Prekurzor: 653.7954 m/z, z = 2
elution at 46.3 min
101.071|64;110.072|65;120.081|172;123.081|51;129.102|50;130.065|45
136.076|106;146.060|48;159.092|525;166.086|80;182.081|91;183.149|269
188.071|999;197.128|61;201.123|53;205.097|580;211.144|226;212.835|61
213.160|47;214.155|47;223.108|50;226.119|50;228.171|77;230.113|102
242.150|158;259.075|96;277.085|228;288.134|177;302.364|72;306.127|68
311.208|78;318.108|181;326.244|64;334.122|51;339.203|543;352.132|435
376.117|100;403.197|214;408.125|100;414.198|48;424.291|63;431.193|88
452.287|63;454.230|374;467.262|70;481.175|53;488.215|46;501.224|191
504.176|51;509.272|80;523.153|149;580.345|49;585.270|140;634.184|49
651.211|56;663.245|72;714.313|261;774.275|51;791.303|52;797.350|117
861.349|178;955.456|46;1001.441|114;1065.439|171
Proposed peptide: AGIPLQDMEM[+15.9949]W, probability 99%
Molecular formula: C57H87N13O18S2
Theoretical neutral mass: 1305.5733 Da
Error: +2.2 ppm
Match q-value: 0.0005
Source protein: Succinate dehydrogenase flavoprotein subunit (sdhA, A0AAN5KTJ4)
Location: 229-239
Organism: Legionella pneumophila
Measured neutral mass: 1305.576 Da
Cleavage: one end was not made by the enzyme
Residues the ladder does not order: A1-I3, D7-M8
Fragment ions:
- 205.097: y1
- 352.132: y2
- 481.175: y3
- 1065.439: y8
- 242.150: b3
- 339.203: b4
- 452.287: b5
- 580.345: b6
- 955.456: b9
- 288.134: y2-CH4SO
- 334.122: y2-H2O
- 663.245: y5-CH4SO
- 791.303: y6-CH4SO
- 1001.441: y8-CH4SO
- 101.071: a2
- 214.155: a3
- 311.208: a4
- 424.291: a5
- 376.117: internal DME
- 408.125: internal MEM[+15.9949]
- 454.230: internal PLQD
- 488.215: internal LQDM
- 504.176: internal QDME
- 523.153: internal DMEM[+15.9949]
- 585.270: internal PLQDM
- 714.313: internal PLQDME
- 159.092: Imm-W

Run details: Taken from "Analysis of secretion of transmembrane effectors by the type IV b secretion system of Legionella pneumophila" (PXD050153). The sample was obtained from Legionella pneumophila. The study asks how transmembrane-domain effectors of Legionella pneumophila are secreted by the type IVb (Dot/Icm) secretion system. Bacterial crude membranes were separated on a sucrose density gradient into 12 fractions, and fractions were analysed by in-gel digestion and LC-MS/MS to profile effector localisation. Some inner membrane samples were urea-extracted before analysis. Digestion was done with trypsin. Measured on Q Exactive (HCD).